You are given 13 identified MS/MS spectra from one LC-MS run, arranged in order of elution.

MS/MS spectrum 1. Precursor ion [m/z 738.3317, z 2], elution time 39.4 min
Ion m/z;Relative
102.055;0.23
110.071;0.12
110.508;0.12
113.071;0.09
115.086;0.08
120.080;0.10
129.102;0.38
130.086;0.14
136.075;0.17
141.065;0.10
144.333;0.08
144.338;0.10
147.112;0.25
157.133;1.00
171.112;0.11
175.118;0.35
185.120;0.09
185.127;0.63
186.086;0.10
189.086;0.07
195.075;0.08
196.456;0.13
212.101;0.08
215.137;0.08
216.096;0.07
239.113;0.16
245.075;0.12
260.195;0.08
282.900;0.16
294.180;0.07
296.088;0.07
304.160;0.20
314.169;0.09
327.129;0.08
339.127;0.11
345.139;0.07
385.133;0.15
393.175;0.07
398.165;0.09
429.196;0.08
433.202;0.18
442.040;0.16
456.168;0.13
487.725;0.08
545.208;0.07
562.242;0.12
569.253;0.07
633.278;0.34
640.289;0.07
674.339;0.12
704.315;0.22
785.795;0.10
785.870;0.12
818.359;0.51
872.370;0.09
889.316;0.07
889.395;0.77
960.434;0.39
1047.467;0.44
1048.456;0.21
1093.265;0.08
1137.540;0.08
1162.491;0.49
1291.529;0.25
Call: ALEDSAANAAEEER - 0.99
Cleavages seen: 12 of 13
Organism: Sparus aurata
Measured neutral mass: 1474.649 Da
Ion assignments:
immonium E: 102.055
a2: 157.133
y1: 175.118
b2: 185.127
int AN: 186.086
int ED: 245.075
y2: 304.160
b3: 314.169
int DSAA: 345.139
b4: 429.196
y3: 433.202
y4: 562.242
b6-H2O: 569.253
y5: 633.278
b7-H2O: 640.289
y6: 704.315
y7: 818.359
y8-NH3: 872.370
y8: 889.395
y9: 960.434
y10: 1047.467
y11: 1162.491
y12: 1291.529

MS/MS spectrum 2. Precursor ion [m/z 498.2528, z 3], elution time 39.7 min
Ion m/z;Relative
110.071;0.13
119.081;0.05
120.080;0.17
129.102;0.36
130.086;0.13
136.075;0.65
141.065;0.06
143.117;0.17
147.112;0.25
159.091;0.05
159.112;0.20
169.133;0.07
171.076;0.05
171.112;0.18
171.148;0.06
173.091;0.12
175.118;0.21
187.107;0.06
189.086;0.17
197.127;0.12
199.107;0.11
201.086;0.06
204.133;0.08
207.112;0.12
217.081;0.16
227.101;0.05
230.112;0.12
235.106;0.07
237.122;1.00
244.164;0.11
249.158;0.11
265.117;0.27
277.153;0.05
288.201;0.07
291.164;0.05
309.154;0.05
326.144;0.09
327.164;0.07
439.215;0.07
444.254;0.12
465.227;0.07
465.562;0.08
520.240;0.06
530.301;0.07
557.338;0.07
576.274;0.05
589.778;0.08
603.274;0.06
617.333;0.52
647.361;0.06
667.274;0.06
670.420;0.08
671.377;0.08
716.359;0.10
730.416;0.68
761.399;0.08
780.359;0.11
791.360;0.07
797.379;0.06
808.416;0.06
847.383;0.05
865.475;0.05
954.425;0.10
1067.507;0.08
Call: VPTQLYNTHYEK - 0.99
Cleavages seen: 8 of 11
Organism: Sparus aurata
Measured neutral mass: 1491.737 Da
Ion assignments:
immonium H: 110.071
y1-H2O: 129.102
y1-NH3: 130.086
immonium Y: 136.075
y1: 147.112
a2: 169.133
b2: 197.127
y3: 439.215
y11+++: 465.227
y11+++ iso1: 465.562
y4: 576.274
y9-NH3++: 589.778
y6: 791.360
y7: 954.425
y8: 1067.507

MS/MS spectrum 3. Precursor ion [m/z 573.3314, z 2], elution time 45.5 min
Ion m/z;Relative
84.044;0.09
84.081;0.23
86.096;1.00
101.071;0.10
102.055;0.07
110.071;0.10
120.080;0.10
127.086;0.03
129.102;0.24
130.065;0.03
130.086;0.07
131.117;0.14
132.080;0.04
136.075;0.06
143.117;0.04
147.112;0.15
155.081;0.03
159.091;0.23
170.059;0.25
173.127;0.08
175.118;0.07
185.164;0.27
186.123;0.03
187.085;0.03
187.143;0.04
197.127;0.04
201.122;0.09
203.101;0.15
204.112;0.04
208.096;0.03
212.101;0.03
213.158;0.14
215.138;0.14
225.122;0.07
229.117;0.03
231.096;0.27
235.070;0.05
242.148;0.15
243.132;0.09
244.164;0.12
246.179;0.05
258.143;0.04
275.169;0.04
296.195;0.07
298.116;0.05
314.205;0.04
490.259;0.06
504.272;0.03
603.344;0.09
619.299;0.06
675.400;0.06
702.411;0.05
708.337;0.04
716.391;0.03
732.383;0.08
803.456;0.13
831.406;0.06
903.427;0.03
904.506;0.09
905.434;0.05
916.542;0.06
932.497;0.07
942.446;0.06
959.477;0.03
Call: LQTQGLGTSLK - 0.90
Cleavages seen: 4 of 10
Organism: Sparus aurata
Measured neutral mass: 1144.648 Da
Ion assignments:
immonium Q-NH3: 84.044
immonium K-NH3: 84.081
immonium L/I: 86.096
immonium Q: 101.071
y1-H2O: 129.102
y1-NH3: 130.086
y1: 147.112
b2-NH3: 225.122
b2: 242.148
y7: 675.400
y8: 803.456
y9: 904.506

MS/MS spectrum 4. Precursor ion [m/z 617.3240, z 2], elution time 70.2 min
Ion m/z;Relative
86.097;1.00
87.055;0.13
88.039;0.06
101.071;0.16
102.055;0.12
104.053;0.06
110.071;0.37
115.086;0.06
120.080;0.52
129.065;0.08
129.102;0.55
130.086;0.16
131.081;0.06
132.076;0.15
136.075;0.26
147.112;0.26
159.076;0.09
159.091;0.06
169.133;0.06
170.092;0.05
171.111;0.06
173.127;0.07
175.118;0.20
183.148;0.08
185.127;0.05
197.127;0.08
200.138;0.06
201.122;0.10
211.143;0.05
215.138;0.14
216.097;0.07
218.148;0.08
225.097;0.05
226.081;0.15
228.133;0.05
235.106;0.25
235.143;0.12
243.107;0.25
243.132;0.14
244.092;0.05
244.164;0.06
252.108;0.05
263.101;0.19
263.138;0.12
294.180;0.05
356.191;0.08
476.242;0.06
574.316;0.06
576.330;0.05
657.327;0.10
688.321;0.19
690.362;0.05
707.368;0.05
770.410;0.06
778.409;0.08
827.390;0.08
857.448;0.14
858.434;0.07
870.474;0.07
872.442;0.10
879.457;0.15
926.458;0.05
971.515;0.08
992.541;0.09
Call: VYVALPDAETR - 0.90
Cleavages seen: 5 of 10
Organism: Sparus aurata
Measured neutral mass: 1232.633 Da
Ion assignments:
immonium L/I: 86.097
immonium D: 88.039
immonium E: 102.055
immonium Y: 136.075
y1: 175.118
a2: 235.143
b2: 263.138
y4: 476.242
y6: 688.321
y8: 872.442
y9: 971.515

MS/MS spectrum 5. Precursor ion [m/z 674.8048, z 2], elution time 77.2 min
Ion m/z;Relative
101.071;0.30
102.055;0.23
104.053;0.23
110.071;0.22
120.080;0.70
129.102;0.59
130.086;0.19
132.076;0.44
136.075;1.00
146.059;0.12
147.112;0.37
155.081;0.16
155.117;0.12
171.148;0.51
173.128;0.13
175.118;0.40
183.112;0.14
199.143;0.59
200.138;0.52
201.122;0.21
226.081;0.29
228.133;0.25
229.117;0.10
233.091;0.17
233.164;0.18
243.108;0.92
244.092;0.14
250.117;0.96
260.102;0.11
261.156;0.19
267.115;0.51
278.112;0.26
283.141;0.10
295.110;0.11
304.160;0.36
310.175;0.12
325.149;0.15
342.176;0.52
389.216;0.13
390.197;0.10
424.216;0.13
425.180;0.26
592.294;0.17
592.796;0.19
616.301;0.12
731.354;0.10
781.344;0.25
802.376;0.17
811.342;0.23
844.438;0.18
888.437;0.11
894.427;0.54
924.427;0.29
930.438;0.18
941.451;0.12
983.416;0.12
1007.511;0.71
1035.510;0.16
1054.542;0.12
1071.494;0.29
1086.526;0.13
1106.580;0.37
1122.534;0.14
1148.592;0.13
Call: NYFLEEENYK - 0.99
Cleavages seen: 6 of 9
Organism: Sparus aurata
Measured neutral mass: 1347.595 Da
Ion assignments:
immonium E: 102.055
immonium F: 120.080
y1-H2O: 129.102
y1-NH3: 130.086
immonium Y: 136.075
y1: 147.112
a2: 250.117
b2-H2O: 260.102
b2: 278.112
y2: 310.175
y3: 424.216
b3: 425.180
y6: 811.342
y7: 924.427
y8: 1071.494
Further peaks fit a co-eluting peptide: VVIFQQEIENK (2+, m/z 673.87): b2 199.143, y2 261.156, y3 390.197, y7 888.437, y8 1035.510, y9 1148.592

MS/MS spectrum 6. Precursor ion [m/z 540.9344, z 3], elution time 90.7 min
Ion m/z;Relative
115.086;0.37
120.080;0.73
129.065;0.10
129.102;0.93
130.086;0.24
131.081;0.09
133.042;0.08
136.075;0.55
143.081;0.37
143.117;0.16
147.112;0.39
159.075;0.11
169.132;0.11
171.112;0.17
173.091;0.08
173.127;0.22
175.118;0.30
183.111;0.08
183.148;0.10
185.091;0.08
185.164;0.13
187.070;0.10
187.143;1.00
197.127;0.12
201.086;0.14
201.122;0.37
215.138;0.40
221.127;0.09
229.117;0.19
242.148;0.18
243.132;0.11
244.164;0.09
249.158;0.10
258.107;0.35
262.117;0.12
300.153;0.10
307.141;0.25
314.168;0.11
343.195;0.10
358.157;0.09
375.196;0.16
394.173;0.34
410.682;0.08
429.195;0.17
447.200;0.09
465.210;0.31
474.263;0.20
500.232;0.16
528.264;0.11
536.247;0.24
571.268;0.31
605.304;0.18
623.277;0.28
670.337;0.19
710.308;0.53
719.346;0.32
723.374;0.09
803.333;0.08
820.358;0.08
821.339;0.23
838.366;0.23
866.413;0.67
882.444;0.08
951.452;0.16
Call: AADLEAVIQSSAASC[Carbamidomethyl]K - 0.99
Cleavages seen: 13 of 15
Organism: Sparus aurata
Measured neutral mass: 1619.781 Da
Ion assignments:
a2: 115.086
y1-H2O: 129.102
y1-NH3: 130.086
immonium C(cam): 133.042
b2: 143.081
y1: 147.112
b3: 258.107
int ADL: 300.153
y2: 307.141
int LEA: 314.168
int DLE: 358.157
y3: 394.173
y8-H2O++: 410.682
int ADLE: 429.195
y4-H2O: 447.200
y4: 465.210
b5: 500.232
y5: 536.247
b6: 571.268
y6: 623.277
b7: 670.337
y7: 710.308
y8-H2O: 820.358
y8-NH3: 821.339
y8: 838.366
y9: 951.452

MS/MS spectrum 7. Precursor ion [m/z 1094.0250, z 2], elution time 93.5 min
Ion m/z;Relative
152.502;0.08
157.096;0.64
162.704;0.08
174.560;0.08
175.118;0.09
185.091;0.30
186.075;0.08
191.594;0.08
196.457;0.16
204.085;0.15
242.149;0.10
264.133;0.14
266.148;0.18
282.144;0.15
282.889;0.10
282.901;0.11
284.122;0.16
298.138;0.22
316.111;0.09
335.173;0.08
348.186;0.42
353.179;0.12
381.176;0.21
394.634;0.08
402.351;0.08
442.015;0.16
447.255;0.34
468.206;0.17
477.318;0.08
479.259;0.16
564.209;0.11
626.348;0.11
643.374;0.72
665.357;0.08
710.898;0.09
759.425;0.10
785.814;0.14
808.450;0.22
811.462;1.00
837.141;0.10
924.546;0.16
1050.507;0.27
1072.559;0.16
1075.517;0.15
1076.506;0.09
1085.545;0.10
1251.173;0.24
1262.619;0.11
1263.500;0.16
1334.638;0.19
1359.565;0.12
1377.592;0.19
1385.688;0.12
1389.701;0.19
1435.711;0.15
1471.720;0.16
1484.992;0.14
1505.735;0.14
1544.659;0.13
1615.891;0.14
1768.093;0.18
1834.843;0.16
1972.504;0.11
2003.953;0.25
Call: SPPADTFSSDEELPAPVVSNK - 0.99
Cleavages seen: 11 of 20
Organism: Sparus aurata
Measured neutral mass: 2186.035 Da
Ion assignments:
a2: 157.096
b2: 185.091
b3-H2O: 264.133
int PPA: 266.148
b3: 282.144
int PAD: 284.122
b4-H2O: 335.173
y3: 348.186
b4: 353.179
int PPAD: 381.176
y4: 447.255
b5: 468.206
y6-NH3: 626.348
y6: 643.374
y8: 811.462
y9: 924.546
y20++: 1050.507
b12: 1263.500
y14: 1471.720
b15: 1544.659

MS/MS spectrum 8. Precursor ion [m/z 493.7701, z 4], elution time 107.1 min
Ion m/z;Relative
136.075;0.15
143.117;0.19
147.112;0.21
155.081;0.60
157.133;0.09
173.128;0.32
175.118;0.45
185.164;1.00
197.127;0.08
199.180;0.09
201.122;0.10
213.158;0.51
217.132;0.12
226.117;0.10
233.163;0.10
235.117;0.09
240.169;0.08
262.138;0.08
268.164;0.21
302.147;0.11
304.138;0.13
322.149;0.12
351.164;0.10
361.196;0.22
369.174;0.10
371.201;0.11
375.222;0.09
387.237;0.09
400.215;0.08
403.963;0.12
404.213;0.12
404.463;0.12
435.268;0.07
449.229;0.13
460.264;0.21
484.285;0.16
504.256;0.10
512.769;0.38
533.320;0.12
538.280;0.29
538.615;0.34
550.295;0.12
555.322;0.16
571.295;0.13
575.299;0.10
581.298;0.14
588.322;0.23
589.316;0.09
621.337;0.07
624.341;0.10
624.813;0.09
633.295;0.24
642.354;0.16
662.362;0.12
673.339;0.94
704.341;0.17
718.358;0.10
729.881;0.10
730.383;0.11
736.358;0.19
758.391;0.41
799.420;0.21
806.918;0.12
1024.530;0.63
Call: VIFPGLPSHPQHEVMKR - 0.99
Cleavages seen: 12 of 16
Organism: Sparus aurata
Measured neutral mass: 1971.051 Da
Ion assignments:
int PG: 155.081
y1: 175.118
a2: 185.164
b2: 213.158
int PQ: 226.117
int HP: 235.117
int PGL: 268.164
int FPG: 302.147
int PSH-H2O: 304.138
int PSH: 322.149
y6++: 400.215
y14++++: 403.963
y14++++ iso1: 404.213
y14++++ iso2: 404.463
y11+++: 449.229
y8-NH3++: 504.256
y8++: 512.769
y4: 533.320
y14+++: 538.280
y14+++ iso1: 538.615
y9++: 581.298
y10++: 624.813
y5: 662.362
y11++: 673.339
y12++: 729.881
y12++ iso1: 730.383
y13++: 758.391
y6: 799.420
y14++: 806.918
y8: 1024.530

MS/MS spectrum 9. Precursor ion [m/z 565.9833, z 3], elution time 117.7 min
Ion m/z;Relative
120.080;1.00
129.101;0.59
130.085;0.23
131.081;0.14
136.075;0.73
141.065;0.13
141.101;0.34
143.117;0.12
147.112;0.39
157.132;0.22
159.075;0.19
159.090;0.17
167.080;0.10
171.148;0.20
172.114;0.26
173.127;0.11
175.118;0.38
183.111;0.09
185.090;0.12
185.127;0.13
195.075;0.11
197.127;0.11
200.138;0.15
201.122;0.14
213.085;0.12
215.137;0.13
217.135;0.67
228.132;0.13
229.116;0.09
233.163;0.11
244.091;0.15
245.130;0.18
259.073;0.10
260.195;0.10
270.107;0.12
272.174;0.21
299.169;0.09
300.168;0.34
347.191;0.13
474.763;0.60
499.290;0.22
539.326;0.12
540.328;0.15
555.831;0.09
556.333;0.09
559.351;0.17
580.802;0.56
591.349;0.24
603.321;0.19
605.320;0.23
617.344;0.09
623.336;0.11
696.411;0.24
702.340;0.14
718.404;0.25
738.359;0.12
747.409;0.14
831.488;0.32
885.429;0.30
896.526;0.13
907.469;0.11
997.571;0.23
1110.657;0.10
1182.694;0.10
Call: ASENIALTSLHTLGLR - 0.99
Cleavages seen: 8 of 15
Organism: Sparus aurata
Measured neutral mass: 1694.928 Da
Ion assignments:
a2: 131.081
b2-H2O: 141.065
b2: 159.075
y1: 175.118
b3-H2O: 270.107
y9++: 499.290
y10++: 555.831
y10++ iso1: 556.333
y5: 559.351
y11++: 591.349
y6: 696.411
y8: 896.526
y9: 997.571
y10: 1110.657

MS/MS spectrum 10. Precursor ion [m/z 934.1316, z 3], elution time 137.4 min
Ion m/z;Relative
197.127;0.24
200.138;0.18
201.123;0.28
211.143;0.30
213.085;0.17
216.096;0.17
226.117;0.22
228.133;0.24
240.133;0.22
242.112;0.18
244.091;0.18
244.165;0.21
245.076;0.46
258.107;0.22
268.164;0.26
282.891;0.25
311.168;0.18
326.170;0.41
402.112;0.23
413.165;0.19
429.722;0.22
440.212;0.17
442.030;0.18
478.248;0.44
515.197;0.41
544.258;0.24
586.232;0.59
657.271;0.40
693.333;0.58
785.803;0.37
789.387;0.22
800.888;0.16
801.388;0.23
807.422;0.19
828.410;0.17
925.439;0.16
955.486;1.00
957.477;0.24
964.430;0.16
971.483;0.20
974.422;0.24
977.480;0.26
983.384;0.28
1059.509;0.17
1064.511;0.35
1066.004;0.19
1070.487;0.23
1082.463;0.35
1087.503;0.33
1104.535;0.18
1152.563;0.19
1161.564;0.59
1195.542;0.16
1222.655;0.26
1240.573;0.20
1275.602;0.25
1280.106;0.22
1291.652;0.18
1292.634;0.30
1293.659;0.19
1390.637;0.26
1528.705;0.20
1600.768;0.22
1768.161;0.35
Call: MGLSNQDEVLLPLDNPSGNITGTVC[Carbamidomethyl]R - 0.90
Cleavages seen: 9 of 25
Organism: Sparus aurata
Measured neutral mass: 2799.373 Da
Ion assignments:
int PSG: 242.112
int PLD: 326.170
int PLDN: 440.212
y6: 693.333
y7-NH3: 789.387
y15++: 800.888
y15++ iso1: 801.388
b9: 974.422
y9: 977.480
a10: 1059.509
y10: 1064.511
b10-NH3: 1070.487
b10: 1087.503
y11: 1161.564
y12: 1275.602
y13: 1390.637
y15: 1600.768

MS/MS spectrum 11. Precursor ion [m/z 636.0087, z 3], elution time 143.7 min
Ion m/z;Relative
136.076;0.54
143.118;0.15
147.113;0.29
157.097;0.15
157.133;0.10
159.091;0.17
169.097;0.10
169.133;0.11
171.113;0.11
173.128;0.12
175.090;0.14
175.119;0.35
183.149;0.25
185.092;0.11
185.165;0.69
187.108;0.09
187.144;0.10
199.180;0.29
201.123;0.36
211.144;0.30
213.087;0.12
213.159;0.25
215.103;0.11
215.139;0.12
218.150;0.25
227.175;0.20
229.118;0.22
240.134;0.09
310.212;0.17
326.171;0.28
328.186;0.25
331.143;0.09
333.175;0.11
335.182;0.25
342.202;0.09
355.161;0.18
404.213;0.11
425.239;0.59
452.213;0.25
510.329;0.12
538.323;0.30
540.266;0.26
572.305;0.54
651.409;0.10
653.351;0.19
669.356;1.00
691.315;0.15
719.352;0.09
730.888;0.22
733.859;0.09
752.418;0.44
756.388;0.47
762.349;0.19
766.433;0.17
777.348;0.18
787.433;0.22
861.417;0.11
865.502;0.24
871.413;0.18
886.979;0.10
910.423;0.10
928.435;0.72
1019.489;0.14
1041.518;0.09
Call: IVDPLVDLLGDSPPAADAK - 0.99
Cleavages seen: 15 of 18
Organism: Sparus aurata
Measured neutral mass: 1905.004 Da
Ion assignments:
int LG-CO: 143.118
y1: 147.113
int SP-CO: 157.097
int PA: 169.097
int LG: 171.113
int PL-CO: 183.149
int SP: 185.092
a2: 185.165
int VD-CO: 187.108
int LL-CO: 199.180
y2-NH3: 201.123
int PL: 211.144
int DP: 213.087
b2: 213.159
int VD: 215.103
y2: 218.150
int LL: 227.175
int DL: 229.118
int PAA: 240.134
int PLV: 310.212
int DPL: 326.171
b3: 328.186
y3: 333.175
y7++: 335.182
int DLL: 342.202
int PAAD: 355.161
y4: 404.213
b4: 425.239
int PPAAD: 452.213
a5: 510.329
b5: 538.323
y6: 572.305
int PLVDLL: 651.409
y7: 669.356
b7: 752.418
y8: 756.388
b8: 865.502
y9: 871.413
y10-H2O: 910.423
y10: 928.435
y11: 1041.518

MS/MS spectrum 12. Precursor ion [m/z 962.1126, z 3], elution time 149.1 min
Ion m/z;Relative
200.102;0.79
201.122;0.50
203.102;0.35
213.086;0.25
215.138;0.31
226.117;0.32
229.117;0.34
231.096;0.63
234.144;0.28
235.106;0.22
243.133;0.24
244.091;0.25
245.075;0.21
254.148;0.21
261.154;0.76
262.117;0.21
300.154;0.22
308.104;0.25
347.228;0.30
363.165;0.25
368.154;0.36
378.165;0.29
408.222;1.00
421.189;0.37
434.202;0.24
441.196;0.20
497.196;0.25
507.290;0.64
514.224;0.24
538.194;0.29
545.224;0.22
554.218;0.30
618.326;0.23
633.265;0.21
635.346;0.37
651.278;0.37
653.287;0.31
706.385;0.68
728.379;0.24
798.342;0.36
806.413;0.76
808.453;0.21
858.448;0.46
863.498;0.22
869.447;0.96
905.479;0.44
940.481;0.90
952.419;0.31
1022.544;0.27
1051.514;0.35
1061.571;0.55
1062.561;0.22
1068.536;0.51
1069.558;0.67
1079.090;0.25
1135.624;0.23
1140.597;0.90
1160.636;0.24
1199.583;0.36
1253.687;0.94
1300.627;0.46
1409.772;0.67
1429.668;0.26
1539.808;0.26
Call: TEFC[Carbamidomethyl]LFTAQEDLETMQAYAQVFNK - 0.99
Cleavages seen: 16 of 23
Measured neutral mass: 2883.316 Da
Ion assignments:
int AQ: 200.102
int DL-CO: 201.122
a2: 203.102
b2-H2O: 213.086
int LE-CO: 215.138
int DL: 229.117
b2: 231.096
int AY: 235.106
int LE: 243.133
int ED: 245.075
y4++: 254.148
y2: 261.154
int FN: 262.117
int FC[Carbamidomethyl]: 308.104
int QAY: 363.165
b3: 378.165
y3: 408.222
int FC[Carbamidomethyl]L: 421.189
int QAYA: 434.202
y4: 507.290
b4: 538.194
y5-NH3: 618.326
b5-H2O: 633.265
y5: 635.346
b5: 651.278
y6: 706.385
b6: 798.342
y7: 869.447
y8: 940.481
b8-H2O: 952.419
y9-NH3: 1051.514
y9: 1068.536
y10: 1199.583
y11: 1300.627
y12: 1429.668

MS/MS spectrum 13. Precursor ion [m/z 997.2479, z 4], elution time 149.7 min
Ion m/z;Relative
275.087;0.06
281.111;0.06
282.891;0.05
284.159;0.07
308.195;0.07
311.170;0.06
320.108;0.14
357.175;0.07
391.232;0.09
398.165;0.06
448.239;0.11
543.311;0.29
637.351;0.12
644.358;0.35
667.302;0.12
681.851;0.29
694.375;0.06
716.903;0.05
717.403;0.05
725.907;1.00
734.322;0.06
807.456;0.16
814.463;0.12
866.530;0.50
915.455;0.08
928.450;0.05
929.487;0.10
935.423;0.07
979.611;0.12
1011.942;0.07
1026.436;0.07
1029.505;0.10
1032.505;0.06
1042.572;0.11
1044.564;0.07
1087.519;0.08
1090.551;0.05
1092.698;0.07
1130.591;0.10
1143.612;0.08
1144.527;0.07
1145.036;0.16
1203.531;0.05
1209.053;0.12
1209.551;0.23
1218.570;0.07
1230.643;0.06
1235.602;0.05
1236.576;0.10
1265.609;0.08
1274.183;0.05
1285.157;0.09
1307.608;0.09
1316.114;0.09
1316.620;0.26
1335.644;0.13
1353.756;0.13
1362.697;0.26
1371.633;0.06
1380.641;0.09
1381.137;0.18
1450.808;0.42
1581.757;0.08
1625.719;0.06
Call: GMMLEDLENALAEHAPAGGDLASELPPLTIDGIPVSVDK - 0.90
Cleavages seen: 11 of 38
Organism: Sparus aurata
Measured neutral mass: 3984.962 Da
Ion assignments:
int PVS: 284.159
int LPP: 308.195
b3: 320.108
int LEN: 357.175
int PAGGD: 398.165
y4: 448.239
int PPLTID: 637.351
y6: 644.358
y14-H2O++: 716.903
y14-H2O++ iso1: 717.403
y14++: 725.907
y8: 814.463
y9: 929.487
b20++: 1011.942
y10: 1042.572
y11: 1143.612
b24-NH3++: 1203.531
y13: 1353.756
y14: 1450.808
b15: 1625.719

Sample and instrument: The sample analysed here came from Sparus aurata. Sample details: material: skin mucus; treatment: hypoxia. The digest was prepared with trypsin. For these measurements the instrument was Q Exactive.